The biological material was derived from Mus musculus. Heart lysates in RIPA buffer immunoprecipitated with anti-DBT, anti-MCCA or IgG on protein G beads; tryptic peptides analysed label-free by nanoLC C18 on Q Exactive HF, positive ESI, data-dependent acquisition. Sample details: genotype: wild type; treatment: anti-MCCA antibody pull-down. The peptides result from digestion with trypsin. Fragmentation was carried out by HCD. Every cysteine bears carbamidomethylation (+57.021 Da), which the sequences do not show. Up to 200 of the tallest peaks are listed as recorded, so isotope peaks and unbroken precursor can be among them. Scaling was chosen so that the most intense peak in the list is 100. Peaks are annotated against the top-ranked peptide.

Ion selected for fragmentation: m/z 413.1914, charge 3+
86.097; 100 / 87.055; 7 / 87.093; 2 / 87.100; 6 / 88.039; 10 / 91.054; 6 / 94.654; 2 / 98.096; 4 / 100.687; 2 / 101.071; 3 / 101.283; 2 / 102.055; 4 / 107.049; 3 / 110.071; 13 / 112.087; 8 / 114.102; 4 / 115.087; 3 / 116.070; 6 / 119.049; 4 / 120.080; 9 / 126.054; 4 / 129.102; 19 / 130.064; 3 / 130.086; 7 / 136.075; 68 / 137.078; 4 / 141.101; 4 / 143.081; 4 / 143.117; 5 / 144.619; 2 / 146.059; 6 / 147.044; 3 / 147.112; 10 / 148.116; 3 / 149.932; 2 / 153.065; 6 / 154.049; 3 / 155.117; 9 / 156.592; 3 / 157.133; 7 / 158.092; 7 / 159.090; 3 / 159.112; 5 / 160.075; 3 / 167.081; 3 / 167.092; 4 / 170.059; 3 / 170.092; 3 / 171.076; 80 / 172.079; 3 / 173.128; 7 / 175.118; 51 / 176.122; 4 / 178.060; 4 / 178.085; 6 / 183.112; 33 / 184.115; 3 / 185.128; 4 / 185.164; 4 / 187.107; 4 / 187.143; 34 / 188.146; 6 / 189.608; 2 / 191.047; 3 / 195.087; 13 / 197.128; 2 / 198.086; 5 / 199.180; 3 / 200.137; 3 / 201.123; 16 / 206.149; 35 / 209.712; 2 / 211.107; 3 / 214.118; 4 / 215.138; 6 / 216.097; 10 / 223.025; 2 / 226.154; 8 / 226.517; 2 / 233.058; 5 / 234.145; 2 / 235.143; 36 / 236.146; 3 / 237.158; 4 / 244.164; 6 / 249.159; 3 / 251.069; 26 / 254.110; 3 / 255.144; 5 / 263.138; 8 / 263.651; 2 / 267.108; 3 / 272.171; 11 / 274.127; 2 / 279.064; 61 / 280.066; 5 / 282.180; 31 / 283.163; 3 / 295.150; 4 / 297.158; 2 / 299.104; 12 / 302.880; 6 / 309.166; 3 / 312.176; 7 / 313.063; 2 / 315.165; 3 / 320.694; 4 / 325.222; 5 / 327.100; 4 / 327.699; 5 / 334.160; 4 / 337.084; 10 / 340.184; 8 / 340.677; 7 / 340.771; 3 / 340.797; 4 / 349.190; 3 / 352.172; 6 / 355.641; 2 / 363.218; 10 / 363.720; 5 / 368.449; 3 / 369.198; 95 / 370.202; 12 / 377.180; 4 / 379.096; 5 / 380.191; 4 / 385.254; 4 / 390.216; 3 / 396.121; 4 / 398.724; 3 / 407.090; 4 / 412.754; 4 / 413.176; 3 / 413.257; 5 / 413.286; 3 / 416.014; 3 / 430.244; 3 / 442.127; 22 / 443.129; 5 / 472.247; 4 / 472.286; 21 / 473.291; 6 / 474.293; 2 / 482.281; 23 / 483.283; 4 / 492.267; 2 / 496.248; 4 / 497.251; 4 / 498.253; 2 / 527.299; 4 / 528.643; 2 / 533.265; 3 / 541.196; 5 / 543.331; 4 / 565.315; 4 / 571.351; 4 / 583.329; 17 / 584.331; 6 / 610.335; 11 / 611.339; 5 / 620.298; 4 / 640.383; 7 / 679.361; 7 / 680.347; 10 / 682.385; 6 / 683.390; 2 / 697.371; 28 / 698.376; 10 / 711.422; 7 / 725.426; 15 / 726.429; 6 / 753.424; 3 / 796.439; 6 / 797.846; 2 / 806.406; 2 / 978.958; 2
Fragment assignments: 175.118: y(1); 312.176: y(2); 156.592: y(2)^2; 369.198: y(3); 482.281: y(4); 583.329: y(5); 697.371: y(6); 349.190: y(6)^2; 796.439: y(7); 398.724: y(7)^2; 279.064: b(2); 442.127: b(3); 541.196: b(4); 158.092: y(1)-NH3; 295.150: y(2)-NH3; 352.172: y(3)-NH3; 565.315: y(5)-H2O; 283.163: y(5)-H2O^2; 679.361: y(6)-H2O; 680.347: y(6)-NH3; 340.184: y(6)-H2O^2; 340.677: y(6)-NH3^2; 88.039: a(1); 251.069: a(2); 167.092: internal GH-CO; 187.143: internal TI-CO; 195.087: internal GH; 197.128: internal TI-H2O; 198.086: internal NT-H2O; 214.118: internal VN; 215.138: internal TI; 216.097: internal NT; 235.143: internal YV-CO; 263.138: internal YV; 299.104: internal M(diox)Y-CO; 315.165: internal VNT; 327.100: internal M(diox)Y; 377.180: internal YVN; 86.097: imm L/I; 87.055: imm N; 110.071: imm H; 112.087: imm R-NH3; 136.075: imm Y; 87.100: imm L/I iso1; 137.078: imm Y iso1; 176.122: y(1) iso1; 188.146: internal TI-CO iso1; 236.146: internal YV-CO iso1; 280.066: b(2) iso1; 370.202: y(3) iso1; 443.129: b(3) iso1; 483.283: y(4) iso1; 584.331: y(5) iso1; 698.376: y(6) iso1
Possible identities:
- DM(diox)YVNTIGHR, 85%
Chemical formula: C51H80N16O18S; Theoretical neutral mass: 1236.5557 Da; Error: -2.7 ppm; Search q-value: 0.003; Protein: Enoyl-CoA delta isomerase 1, mitochondrial (Eci1, P42125); Protein positions: 178-187; Species: Mus musculus; Precursor neutral mass: 1236.552 Da